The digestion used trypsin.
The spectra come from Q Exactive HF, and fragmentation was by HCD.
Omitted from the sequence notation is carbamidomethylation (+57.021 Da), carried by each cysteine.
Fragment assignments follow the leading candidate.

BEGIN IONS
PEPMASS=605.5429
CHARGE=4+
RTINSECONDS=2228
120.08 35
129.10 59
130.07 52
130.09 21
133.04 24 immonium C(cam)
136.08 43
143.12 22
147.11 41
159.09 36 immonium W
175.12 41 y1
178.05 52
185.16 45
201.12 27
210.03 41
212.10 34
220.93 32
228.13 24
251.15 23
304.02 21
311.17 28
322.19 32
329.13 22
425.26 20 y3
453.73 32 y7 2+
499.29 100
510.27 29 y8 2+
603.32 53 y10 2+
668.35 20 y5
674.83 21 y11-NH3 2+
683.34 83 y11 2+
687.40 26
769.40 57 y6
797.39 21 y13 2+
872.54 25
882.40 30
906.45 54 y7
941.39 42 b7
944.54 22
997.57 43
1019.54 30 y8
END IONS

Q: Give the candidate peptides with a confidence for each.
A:
#1 ITHCWQDLCSVLHTNEHLR - 99%

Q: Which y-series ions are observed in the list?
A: y1, y3, y5, y6, y7, y8, y10, y11 and y13.